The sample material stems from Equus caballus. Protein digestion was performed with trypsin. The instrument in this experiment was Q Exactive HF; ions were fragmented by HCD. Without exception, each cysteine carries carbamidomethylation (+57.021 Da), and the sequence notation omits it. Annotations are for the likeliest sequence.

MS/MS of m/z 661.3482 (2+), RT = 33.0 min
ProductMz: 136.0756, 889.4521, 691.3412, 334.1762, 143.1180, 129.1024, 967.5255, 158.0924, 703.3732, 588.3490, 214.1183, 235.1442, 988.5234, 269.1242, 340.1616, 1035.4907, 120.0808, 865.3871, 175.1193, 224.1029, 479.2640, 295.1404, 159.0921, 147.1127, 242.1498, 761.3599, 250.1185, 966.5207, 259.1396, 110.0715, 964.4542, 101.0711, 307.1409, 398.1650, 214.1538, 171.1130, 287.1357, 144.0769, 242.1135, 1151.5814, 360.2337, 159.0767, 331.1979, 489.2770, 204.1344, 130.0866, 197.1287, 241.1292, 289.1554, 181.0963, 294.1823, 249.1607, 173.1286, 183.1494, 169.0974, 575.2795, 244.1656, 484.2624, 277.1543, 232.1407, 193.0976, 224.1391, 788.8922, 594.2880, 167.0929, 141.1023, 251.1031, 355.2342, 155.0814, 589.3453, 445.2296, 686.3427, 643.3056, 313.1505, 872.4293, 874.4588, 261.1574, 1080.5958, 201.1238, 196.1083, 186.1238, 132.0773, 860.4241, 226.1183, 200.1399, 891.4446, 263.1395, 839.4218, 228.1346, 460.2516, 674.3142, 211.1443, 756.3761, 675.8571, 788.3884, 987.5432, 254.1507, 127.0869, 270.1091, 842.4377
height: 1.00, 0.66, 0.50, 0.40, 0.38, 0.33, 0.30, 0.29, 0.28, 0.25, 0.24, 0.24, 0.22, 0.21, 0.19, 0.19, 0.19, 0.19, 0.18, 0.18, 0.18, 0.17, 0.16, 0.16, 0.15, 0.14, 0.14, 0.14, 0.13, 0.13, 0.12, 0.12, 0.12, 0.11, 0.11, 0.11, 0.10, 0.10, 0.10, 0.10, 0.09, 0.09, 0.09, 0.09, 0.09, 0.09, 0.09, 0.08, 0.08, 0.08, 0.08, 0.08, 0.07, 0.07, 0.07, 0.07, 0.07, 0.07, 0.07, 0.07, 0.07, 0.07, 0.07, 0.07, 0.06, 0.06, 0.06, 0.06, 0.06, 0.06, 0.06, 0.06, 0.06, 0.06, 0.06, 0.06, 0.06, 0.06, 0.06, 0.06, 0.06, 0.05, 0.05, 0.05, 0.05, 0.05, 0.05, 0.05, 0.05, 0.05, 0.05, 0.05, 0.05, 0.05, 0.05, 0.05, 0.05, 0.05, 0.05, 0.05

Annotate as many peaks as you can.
[(129.1024, "y(1)-H2O"), (130.0866, "y(1)-NH3"), (136.0756, "imm(Y)"), (143.1180, "a(2)"), (147.1127, "y(1)"), (159.0921, "imm(W)"), (171.1130, "b(2)"), (334.1762, "b(3)"), (360.2337, "y(3)"), (445.2296, "y(7)++"), (489.2770, "y(4)"), (588.3490, "y(5)"), (686.3427, "y(6)-NH3"), (703.3732, "y(6)"), (872.4293, "y(7)-NH3"), (889.4521, "y(7)"), (988.5234, "y(8)"), (1151.5814, "y(9)")]

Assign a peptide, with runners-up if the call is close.
GIYVWDVEGRK
How sure: high

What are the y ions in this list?
y1, y3, y4, y5, y6, y7, y8 and y9.

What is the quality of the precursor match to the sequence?
The calculated m/z comes out at 661.3486, for an error of -0.6 ppm.